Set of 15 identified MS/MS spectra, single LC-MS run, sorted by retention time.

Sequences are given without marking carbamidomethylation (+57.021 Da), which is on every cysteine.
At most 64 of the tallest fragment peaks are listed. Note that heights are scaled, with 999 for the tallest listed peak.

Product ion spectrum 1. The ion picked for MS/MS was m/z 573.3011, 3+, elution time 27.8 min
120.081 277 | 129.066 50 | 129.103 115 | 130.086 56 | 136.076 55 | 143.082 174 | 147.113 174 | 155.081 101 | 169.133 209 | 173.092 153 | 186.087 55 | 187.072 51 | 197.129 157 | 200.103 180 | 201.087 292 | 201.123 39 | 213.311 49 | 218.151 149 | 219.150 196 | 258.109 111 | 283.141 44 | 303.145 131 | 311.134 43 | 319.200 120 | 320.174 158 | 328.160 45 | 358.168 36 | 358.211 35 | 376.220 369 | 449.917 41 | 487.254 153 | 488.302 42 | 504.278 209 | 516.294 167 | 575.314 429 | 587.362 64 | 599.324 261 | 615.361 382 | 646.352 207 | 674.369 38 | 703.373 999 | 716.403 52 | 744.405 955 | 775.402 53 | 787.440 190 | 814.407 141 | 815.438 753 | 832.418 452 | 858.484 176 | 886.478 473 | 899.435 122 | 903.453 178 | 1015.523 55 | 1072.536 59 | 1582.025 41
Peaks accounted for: y(1) at 147.113 | y(2) at 218.151 | y(3) at 319.200 | y(4) at 376.220 | y(5) at 504.278 | y(6) at 575.314 | y(7) at 646.352 | y(8) at 703.373 | y(9) at 832.418 | y(10) at 903.453 | b(2) at 320.174 | b(4) at 516.294 | b(5) at 615.361 | b(6) at 744.405 | b(7) at 815.438 | b(8) at 886.478 | b(9) at 1015.523 | b(10) at 1072.536 | y(1)-H2O at 129.103 | y(1)-NH3 at 130.086 | y(2)-NH3 at 201.123 | y(4)-H2O at 358.211 | y(5)-NH3 at 487.254 | y(9)-H2O at 814.407 | b(2)-NH3 at 303.145 | a(4) at 488.302 | a(8) at 858.484 | int GA at 129.066 | int AA at 143.082 | int TA-H2O at 155.081 | int PV-CO at 169.133 | int TA at 173.092 | int QG at 186.087 | int EG at 187.072 | int PV at 197.129 | int AQ at 200.103 | int EA at 201.087 | int AEG at 258.109 | int GAAQ at 328.160 | imm. Y at 136.076
Proposed sequence: YRPVVEAAEGAAQGTAK
Match confidence: 99%
Next best: nothing close
Theoretical neutral mass: 1716.8795 Da; Order taken from the database: Y1-R2, P3-V4

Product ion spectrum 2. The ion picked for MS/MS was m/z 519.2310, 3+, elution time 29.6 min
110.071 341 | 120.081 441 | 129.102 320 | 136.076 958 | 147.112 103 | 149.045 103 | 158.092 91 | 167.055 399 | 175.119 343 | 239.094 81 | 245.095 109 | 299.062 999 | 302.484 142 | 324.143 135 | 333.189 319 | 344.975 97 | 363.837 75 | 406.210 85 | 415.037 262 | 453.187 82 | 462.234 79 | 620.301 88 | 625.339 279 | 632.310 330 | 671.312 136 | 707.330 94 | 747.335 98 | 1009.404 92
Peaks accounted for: y(1) at 147.112 | y(4) at 406.210 | y(6) at 632.310 | y(7) at 747.335 | b(2) at 324.143 | b(3) at 453.187 | y(1)-H2O at 129.102 | imm. H at 110.071
Proposed sequence: WHEAEGVDPEAGMK
Match confidence: 90%
Next best: nothing close
Theoretical neutral mass: 1554.6773 Da; Order taken from the database: W1-H2, A4-V7, P9-E10, A11-M13

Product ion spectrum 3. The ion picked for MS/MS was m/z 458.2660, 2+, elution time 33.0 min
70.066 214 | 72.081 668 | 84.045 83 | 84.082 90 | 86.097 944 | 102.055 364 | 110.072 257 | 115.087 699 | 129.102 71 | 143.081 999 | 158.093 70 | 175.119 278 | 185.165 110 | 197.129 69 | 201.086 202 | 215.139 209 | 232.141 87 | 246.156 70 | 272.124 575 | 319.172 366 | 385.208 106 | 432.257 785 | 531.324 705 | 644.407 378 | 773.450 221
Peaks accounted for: y(1) at 175.119 | y(2) at 232.141 | y(3) at 319.172 | y(4) at 432.257 | y(5) at 531.324 | y(6) at 644.407 | y(7) at 773.450 | b(2) at 143.081 | b(3) at 272.124 | b(4) at 385.208 | y(1)-NH3 at 158.093 | a(2) at 115.087 | int AE at 201.086 | imm. V at 72.081 | imm. E-H2O at 84.045 | imm. L/I at 86.097 | imm. E at 102.055
Proposed sequence: AAELVLSGR
Match confidence: 99%
Next best: nothing close
Theoretical neutral mass: 914.5185 Da; Order taken from the database: none

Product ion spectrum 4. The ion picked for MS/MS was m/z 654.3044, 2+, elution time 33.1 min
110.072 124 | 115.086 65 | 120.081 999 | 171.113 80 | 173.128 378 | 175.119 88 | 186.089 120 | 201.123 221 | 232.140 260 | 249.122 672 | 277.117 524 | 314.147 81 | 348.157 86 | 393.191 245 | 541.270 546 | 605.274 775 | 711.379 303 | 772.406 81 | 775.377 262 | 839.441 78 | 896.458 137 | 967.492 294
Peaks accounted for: y(1) at 175.119 | y(3) at 393.191 | y(5) at 605.274 | y(7) at 775.377 | b(2) at 277.117 | b(3) at 348.157 | y(5)-CH4SO at 541.270 | y(7)-CH4SO at 711.379 | y(8)-CH4SO at 839.441 | y(9)-CH4SO at 896.458 | y(10)-CH4SO at 967.492 | a(2) at 249.122 | int GI at 171.113 | int GQ at 186.089 | int AGQG at 314.147 | imm. F at 120.081
Proposed sequence: FEAGQGIPDAM[Oxidation]R
Match confidence: 99%
Next best: nothing close
Theoretical neutral mass: 1306.5976 Da; Order taken from the database: F1-E2, G4-Q5, G6-I7, P8-D9, A10-M11

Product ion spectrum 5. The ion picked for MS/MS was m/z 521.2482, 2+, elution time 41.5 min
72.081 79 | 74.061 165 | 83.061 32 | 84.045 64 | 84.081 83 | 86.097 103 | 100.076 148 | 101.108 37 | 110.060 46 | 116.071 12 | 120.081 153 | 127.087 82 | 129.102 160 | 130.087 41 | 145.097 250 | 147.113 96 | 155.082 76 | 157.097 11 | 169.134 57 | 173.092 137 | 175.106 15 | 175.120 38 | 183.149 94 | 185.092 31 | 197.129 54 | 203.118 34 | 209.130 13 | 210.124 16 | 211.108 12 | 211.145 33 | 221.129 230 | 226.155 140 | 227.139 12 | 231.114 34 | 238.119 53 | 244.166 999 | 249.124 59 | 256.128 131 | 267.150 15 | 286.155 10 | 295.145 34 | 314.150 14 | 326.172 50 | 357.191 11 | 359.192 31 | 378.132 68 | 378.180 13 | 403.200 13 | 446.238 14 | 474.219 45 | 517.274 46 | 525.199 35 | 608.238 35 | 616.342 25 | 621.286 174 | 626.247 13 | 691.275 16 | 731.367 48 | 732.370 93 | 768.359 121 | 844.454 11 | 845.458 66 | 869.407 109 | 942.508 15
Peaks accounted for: y(1) at 147.113 | y(2) at 244.166 | y(3) at 359.192 | y(4) at 474.219 | y(5) at 621.286 | y(6) at 768.359 | y(7) at 869.407 | b(2) at 173.092 | y(1)-H2O at 129.102 | y(1)-NH3 at 130.087 | y(2)-H2O at 226.155 | y(2)-NH3 at 227.139 | b(2)-H2O at 155.082 | b(3)-H2O at 256.128 | b(4)-H2O at 403.200 | a(2) at 145.097 | int TF-CO at 221.129 | int TF-H2O at 231.114 | int TF at 249.124 | int FF-CO at 267.150 | int FF at 295.145 | int FDD at 378.132 | int FFDD at 525.199 | imm. T at 74.061 | imm. K-NH3 at 84.081 | imm. K at 101.108 | imm. F at 120.081
Proposed sequence: ATTFFDDPK
Match confidence: 99%
Next best: nothing close
Theoretical neutral mass: 1040.4815 Da; Order taken from the database: A1-T2

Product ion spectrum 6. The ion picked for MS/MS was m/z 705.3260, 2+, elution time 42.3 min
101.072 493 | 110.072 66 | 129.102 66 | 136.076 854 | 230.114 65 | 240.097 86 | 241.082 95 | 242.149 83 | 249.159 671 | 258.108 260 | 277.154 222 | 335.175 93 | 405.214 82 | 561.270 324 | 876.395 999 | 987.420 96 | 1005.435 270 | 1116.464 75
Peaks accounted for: y(3) at 335.175 | y(5) at 561.270 | y(8) at 876.395 | y(9) at 1005.435 | b(2) at 277.154 | b(3) at 405.214 | y(1)-H2O at 129.102 | y(9)-H2O at 987.420 | y(10)-NH3 at 1116.464 | a(2) at 249.159 | int QE-CO at 230.114 | int QE-H2O at 240.097 | int LQ at 242.149 | int QE at 258.108 | imm. Q at 101.072 | imm. Y at 136.076
Proposed sequence: YLQEPMSPEGMK
Match confidence: 90%
Next best: nothing close
Theoretical neutral mass: 1408.6367 Da; Order taken from the database: Y1-L2, P5-S7, P8-E9, G10-K12

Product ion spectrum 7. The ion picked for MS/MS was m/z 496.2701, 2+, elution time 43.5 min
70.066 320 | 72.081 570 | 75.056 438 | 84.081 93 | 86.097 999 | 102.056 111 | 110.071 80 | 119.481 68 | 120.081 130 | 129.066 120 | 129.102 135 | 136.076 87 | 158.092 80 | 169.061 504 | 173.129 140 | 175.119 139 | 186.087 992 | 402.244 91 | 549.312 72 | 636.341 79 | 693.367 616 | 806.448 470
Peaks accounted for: y(1) at 175.119 | y(4) at 402.244 | y(5) at 549.312 | y(6) at 636.341 | y(7) at 693.367 | y(8) at 806.448 | b(2) at 186.087 | b(2)-NH3 at 169.061 | a(2) at 158.092 | imm. L/I at 86.097 | imm. F at 120.081
Proposed sequence: GQLGSFGGIR
Match confidence: 99%
Next best: nothing close
Theoretical neutral mass: 990.5247 Da; Order taken from the database: G1-Q2, G7-I9

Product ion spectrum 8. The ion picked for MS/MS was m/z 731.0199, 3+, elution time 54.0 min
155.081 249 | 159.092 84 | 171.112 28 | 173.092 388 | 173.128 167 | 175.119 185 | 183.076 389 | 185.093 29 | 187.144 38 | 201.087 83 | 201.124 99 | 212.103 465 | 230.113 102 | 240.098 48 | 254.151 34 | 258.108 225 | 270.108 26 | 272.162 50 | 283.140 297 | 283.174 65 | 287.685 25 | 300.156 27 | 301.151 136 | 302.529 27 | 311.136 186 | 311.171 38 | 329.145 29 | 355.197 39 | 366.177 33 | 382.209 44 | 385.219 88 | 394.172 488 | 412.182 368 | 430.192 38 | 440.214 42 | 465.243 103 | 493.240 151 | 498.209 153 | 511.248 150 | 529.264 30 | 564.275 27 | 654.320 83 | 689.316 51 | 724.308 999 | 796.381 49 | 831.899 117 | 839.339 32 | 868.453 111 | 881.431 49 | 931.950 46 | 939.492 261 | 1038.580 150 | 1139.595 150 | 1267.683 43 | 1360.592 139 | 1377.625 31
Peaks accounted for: y(1) at 175.119 | y(3) at 498.209 | y(5) at 724.308 | y(6) at 839.339 | y(11) at 1377.625 | y(11)²⁺ at 689.316 | y(13)²⁺ at 796.381 | y(14)²⁺ at 831.899 | y(15)²⁺ at 881.431 | y(16)²⁺ at 931.950 | b(2) at 201.087 | b(3) at 258.108 | b(4) at 329.145 | b(5) at 430.192 | b(6) at 529.264 | y(11)-NH3 at 1360.592 | b(2)-H2O at 183.076 | b(3)-H2O at 240.098 | b(4)-H2O at 311.136 | b(5)-H2O at 412.182 | b(6)-H2O at 511.248 | a(2) at 173.092 | a(3) at 230.113 | a(4) at 301.151 | int PG at 155.081 | int VA at 171.112 | int TV-CO at 173.128 | int TV at 201.124 | int ATV-H2O at 254.151 | int PGD at 270.108 | int ATV at 272.162 | int DLR at 385.219 | int PGDLRD at 654.320
Proposed sequence: EAGATVATIPGDLRDPEYCR
Match confidence: 99%
Next best: nothing close
Theoretical neutral mass: 2190.0375 Da; Order taken from the database: E1-A2, T8-I9, P10-R14, P16-E17, Y18-C19

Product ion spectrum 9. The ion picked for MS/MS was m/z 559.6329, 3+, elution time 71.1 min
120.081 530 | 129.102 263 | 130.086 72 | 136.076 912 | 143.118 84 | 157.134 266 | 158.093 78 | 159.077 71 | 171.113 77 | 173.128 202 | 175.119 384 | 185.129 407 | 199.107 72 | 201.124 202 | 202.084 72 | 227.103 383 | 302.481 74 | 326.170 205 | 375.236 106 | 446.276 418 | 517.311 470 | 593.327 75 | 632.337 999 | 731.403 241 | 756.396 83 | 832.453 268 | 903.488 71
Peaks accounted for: y(1) at 175.119 | y(3) at 375.236 | y(4) at 446.276 | y(5) at 517.311 | y(6) at 632.337 | y(7) at 731.403 | y(8) at 832.453 | y(9) at 903.488 | b(2) at 185.129 | y(1)-NH3 at 158.093 | b(6)-H2O at 593.327 | b(7)-H2O at 756.396 | a(2) at 157.134 | int AS at 159.077 | int TP-CO at 171.113 | int TV-CO at 173.128 | int TP at 199.107 | int TV at 201.124 | int PE at 227.103 | int PEV at 326.170 | imm. Y at 136.076
Proposed sequence: LATPEVYATVDAASLR
Match confidence: 99%
Next best: nothing close
Theoretical neutral mass: 1675.8781 Da; Order taken from the database: L1-A2, T3-Y7, S14-L15

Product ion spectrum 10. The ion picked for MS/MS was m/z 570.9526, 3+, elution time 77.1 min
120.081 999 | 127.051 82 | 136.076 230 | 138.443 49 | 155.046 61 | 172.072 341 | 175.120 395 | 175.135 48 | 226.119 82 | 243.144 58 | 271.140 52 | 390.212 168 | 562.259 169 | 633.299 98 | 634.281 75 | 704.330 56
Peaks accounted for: y(1) at 175.120 | y(4) at 390.212 | y(6) at 562.259 | y(7) at 633.299 | y(8) at 704.330 | imm. F at 120.081 | imm. Y at 136.076
Proposed sequence: LAQEIYAAFAAGDGASR
Match confidence: 90%
Next best: nothing close
Theoretical neutral mass: 1709.8373 Da; Order taken from the database: L1-F9, G12-D13, G14-S16

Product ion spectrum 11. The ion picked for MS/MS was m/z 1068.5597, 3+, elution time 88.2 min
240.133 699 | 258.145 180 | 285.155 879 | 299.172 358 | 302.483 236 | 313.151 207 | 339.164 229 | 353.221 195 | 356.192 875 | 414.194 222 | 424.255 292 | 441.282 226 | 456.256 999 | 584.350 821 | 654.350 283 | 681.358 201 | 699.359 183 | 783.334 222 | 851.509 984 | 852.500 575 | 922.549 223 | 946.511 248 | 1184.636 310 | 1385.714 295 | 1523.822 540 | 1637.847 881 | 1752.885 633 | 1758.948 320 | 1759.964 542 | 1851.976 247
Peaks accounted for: y(4) at 456.256 | y(5) at 584.350 | y(8) at 851.509 | y(9) at 922.549 | y(11) at 1184.636 | y(14) at 1523.822 | y(16) at 1637.847 | y(17) at 1752.885 | y(18) at 1851.976 | b(3) at 299.172 | b(4) at 356.192 | b(7) at 699.359 | b(4)-NH3 at 339.164 | b(7)-H2O at 681.358 | int APA at 240.133 | int LNG at 285.155 | int NGLE at 414.194
Proposed sequence: ALNGLETPDAGTIVVDGGPEIDFAPAVKPSPR
Match confidence: 90%
Next best: nothing close
Theoretical neutral mass: 3202.6510 Da; Order taken from the database: A1-N3, L5-T7, P8-V14, P19-I21, D22-F23, P25-V27, P29-R32

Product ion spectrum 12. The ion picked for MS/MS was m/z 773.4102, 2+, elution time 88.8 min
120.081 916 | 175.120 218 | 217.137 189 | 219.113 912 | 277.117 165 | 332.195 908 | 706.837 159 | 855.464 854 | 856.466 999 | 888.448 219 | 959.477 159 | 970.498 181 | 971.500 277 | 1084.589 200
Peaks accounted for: y(1) at 175.120 | y(8) at 855.464 | y(9) at 970.498 | b(2) at 219.113 | b(3) at 332.195 | imm. F at 120.081
Proposed sequence: FALMIDPVAADVQR
Match confidence: 90%
Next best: nothing close
Theoretical neutral mass: 1544.8021 Da; Order taken from the database: F1-A2, M4-I5, P7-Q13

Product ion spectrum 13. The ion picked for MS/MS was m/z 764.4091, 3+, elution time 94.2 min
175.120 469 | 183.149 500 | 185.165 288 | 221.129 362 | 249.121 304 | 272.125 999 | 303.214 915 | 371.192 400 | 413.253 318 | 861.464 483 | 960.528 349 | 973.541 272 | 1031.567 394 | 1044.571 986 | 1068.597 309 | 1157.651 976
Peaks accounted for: y(1) at 175.120 | y(2) at 303.214 | y(7) at 861.464 | y(8) at 960.528 | y(9) at 1031.567 | b(4) at 413.253 | y(18)-H2O²⁺ at 1044.571 | int TF-CO at 221.129 | int TF at 249.121
Proposed sequence: GQKVEDITFEIAVQMLADKR
Match confidence: 90%
Next best: nothing close
Theoretical neutral mass: 2290.1991 Da; Order taken from the database: G1-V4, E5-I11, Q14-D18

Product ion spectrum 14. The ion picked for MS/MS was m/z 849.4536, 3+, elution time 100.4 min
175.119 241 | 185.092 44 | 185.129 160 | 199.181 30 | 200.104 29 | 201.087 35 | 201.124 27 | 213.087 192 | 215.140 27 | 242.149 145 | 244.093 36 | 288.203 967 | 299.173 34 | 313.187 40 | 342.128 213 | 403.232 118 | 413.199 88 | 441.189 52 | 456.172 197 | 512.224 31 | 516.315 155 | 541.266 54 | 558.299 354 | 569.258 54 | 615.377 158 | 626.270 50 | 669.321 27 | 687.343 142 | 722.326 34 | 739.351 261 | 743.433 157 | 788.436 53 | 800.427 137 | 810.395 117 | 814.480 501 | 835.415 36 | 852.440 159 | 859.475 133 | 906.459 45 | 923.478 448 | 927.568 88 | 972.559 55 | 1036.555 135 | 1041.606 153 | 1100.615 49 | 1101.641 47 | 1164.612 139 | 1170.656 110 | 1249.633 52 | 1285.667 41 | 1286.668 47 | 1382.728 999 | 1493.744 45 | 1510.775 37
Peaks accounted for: y(1) at 175.119 | y(2) at 288.203 | y(3) at 403.232 | y(4) at 516.315 | y(5) at 615.377 | y(6) at 743.433 | y(7) at 814.480 | y(8) at 927.568 | y(9) at 1041.606 | y(10) at 1170.656 | y(11) at 1285.667 | y(12) at 1382.728 | y(13) at 1510.775 | b(3) at 342.128 | b(4) at 441.189 | b(5) at 512.224 | b(6) at 626.270 | b(7) at 739.351 | b(8) at 852.440 | b(9) at 923.478 | b(10) at 1036.555 | b(11) at 1164.612 | b(15)²⁺ at 810.395 | y(13)-NH3 at 1493.744 | b(7)-NH3 at 722.326 | b(8)-CH4SO at 788.436 | b(8)-NH3 at 835.415 | b(9)-CH4SO at 859.475 | b(9)-NH3 at 906.459 | b(10)-CH4SO at 972.559 | b(11)-CH4SO at 1100.615 | a(4) at 413.199 | int PD-CO at 185.092 | int LA at 185.129 | int AQ at 200.104 | int PD at 213.087 | int LQ at 242.149 | int EN at 244.093 | int ANL at 299.173 | int ALQ at 313.187 | int PDEN at 456.172 | int PDENI at 569.258 | y(11) M+1 at 1286.668
Proposed sequence: GM[Oxidation]HVANLLALQPDENIAQVLDIR
Match confidence: 99%
Next best: nothing close
Theoretical neutral mass: 2545.3323 Da; Order taken from the database: G1-H3

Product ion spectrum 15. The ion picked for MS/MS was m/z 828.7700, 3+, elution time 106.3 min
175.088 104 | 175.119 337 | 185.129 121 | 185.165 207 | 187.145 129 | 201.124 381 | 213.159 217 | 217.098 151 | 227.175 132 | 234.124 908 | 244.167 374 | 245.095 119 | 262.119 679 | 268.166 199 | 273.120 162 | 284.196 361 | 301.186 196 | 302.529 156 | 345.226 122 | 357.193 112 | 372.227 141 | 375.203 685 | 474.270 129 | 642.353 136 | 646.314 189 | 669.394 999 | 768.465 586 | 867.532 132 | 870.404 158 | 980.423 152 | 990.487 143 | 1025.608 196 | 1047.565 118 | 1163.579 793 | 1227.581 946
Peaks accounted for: y(1) at 175.119 | y(3) at 345.226 | y(4) at 474.270 | y(6) at 646.314 | y(8) at 870.404 | y(11) at 1227.581 | b(2) at 262.119 | b(3) at 375.203 | y(11)-CH4SO at 1163.579 | b(2)-NH3 at 245.095 | b(3)-H2O at 357.193 | a(2) at 234.124 | int LA at 185.129 | int LS at 201.124 | int LL at 227.175 | int SQG at 273.120
Proposed sequence: NFLATLLLSQGVPM[Oxidation]ISHGDELGR
Match confidence: 90%
Next best: nothing close
Theoretical neutral mass: 2483.2842 Da; Order taken from the database: N1-F2, A4-V12, P13-I15, S16-H17, G18-D19, L21-G22

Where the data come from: Taxonomy: Microbacterium sp. The sample: strain: HG3. Protein cleavage by trypsin. For these measurements the instrument was Q Exactive HF.